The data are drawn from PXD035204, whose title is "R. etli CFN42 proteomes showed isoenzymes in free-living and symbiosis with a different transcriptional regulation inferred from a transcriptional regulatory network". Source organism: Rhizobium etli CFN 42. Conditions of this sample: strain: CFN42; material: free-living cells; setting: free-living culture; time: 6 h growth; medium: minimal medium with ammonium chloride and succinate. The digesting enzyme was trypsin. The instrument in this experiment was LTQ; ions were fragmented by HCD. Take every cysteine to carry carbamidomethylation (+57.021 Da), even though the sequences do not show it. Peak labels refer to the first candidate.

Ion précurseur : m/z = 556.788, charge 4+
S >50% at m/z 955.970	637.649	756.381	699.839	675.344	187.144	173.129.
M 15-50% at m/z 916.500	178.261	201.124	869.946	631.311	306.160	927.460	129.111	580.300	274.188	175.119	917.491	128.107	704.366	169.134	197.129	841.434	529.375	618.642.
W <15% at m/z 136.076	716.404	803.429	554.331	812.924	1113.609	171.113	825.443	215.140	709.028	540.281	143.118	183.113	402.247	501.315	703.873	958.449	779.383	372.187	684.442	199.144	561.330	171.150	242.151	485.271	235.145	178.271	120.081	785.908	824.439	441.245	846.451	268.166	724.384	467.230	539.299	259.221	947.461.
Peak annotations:
- y1 +R, 175.12
- y2 +M, 306.16
- y9, 958.45
- y10^3 +R, 372.19
- y11^2 +F, 631.31
- y12^2 +H, 699.84
- y13^2 +I, 756.38
- y14^2 +I, 812.92
- y15^2 +G, 841.43
- y16^2 +G, 869.95
- y16^3, 580.30
- y17^2 +D, 927.46
- y17^3, 618.64
- y18^2 +G, 955.97
- y18^3, 637.65
- y19^3 +L, 675.34
- y20^3 +T, 709.03
- b2 +VT, 201.12
- y18-17^2, 947.46
- b2-18, 183.11
- a2, 173.13
- int(TL-28), 187.14
- int(TL-18), 197.13
- int(TL), 215.14
- Imm-F, 120.08
Best hit: VTLGDGGIIHFRPSGNAPEMR
Confidence: 99%
Modified residues: none
Calculated monoisotopic mass: 2223.1219 Da
Bond coverage: 14 of 20
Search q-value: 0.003
Protein's organism: Rhizobium etli
Observed mass: 2223.123 Da
Order taken from the database: P13-E19
Another precursor seems to contribute: VAAAAGIPVAESQVINR (3+, m/z 555.98): b2 171.11, b3 242.15, y3 402.25, b6 441.25, y4 501.32, b7 554.33, y6 716.40